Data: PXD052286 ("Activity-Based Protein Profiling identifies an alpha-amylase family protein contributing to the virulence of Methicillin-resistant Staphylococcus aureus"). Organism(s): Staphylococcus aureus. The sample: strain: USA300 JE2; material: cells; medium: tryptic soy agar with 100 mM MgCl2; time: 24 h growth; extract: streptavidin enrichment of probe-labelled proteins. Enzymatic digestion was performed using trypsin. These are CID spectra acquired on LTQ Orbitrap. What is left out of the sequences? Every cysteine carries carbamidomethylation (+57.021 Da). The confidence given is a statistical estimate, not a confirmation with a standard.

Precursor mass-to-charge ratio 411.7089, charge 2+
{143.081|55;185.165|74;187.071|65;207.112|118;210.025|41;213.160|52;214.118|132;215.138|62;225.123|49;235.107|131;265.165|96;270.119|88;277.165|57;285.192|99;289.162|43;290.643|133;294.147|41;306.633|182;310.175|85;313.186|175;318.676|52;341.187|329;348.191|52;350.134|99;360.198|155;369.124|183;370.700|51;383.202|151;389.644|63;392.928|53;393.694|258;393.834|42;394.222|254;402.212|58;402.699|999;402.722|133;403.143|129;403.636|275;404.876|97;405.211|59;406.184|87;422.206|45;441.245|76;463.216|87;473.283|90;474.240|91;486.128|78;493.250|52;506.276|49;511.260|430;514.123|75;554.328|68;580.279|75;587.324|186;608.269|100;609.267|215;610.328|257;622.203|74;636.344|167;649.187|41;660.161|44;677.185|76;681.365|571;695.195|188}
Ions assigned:
ion	m/z
y2	289.162
y3	360.198
y4	473.283
y5	636.344
y5 2+	318.676
y6 2+	383.202
b2	187.071
b3	350.134
b4	463.216
p-H2O 2+	402.699
YLA internal	348.191
Matches:
1) GEYLANR | 95%
Error: +0.1 ppm | Intensity explained: 23% | Protein match: Bifunctional protein PyrR (pyrR, P65943) | Protein positions: 42-48 | Observed mass: 821.403 Da | Residues the ladder does not order: N6-R7